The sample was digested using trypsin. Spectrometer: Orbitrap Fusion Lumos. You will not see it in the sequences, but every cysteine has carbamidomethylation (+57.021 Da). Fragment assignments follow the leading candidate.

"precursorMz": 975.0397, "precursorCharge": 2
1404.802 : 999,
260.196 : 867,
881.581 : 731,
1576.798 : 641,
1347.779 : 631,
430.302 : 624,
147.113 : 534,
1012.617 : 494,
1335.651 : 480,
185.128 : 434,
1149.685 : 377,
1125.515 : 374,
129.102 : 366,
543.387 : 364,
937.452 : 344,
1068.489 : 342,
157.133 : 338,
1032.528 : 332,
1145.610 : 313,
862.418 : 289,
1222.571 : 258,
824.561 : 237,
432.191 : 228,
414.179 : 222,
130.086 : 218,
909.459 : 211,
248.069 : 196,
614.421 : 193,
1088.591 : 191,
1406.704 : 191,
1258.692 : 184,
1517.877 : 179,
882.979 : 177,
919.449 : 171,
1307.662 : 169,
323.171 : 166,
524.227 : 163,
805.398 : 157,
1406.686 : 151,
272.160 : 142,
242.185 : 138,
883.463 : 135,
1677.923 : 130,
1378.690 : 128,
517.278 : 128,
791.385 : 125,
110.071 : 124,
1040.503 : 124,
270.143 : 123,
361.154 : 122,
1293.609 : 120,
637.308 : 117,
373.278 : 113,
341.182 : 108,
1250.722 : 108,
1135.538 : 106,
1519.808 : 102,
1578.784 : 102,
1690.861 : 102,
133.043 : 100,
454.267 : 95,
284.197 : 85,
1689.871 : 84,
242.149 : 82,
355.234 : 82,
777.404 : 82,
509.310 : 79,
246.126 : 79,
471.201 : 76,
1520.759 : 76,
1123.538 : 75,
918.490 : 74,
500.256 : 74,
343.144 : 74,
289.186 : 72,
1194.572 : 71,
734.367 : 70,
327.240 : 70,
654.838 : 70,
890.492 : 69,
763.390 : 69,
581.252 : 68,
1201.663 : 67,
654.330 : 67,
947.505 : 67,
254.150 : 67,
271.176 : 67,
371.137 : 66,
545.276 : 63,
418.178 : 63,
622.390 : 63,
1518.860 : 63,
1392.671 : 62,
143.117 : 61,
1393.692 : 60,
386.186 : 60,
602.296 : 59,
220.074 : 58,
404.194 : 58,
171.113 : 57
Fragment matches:
mz,ion
110.071,imm H
129.102,y1-H2O
130.086,y1-NH3
133.043,imm C(cam)
143.117,int. LG-CO
147.113,y1
157.133,a2
171.113,int. LG
185.128,b2
220.074,int. SC-CO
242.149,int. ALG
242.185,y2-H2O
248.069,int. SC
254.150,b3-H2O
260.196,y2
272.160,b3
284.197,int. LGI
343.144,int. LSC-H2O
355.234,int. LALG
361.154,int. LSC
373.278,y3
404.194,a4
414.179,b4-H2O
418.178,int. SCLG
430.302,y4
432.191,b4
517.278,a5
524.227,int. PTHMG
543.387,y5
545.276,b5
602.296,b6
614.421,y6
824.561,y8
881.581,y9
882.979,y17++
909.459,a9
919.449,b9-H2O
937.452,b9
1012.617,y10
1040.503,a10
1068.489,b10
1125.515,b11
1149.685,y11
1194.572,a12
1222.571,b12
1250.722,y12
1307.662,a13
1335.651,b13
1347.779,y13
1378.690,a14
1404.802,y14
1406.686,b14
1517.877,y15
1576.798,b16
1677.923,y16
1689.871,b17
1690.861,b17 iso1
Call: ALSCLGPTHMGPLALGILK (almost certain, 99%)
Modifications: only the fixed ones
Molecular formula: C87H149N23O23S2
Mass error: +0.5 ppm
Intensity explained: 75%
Bond coverage: 17 of 18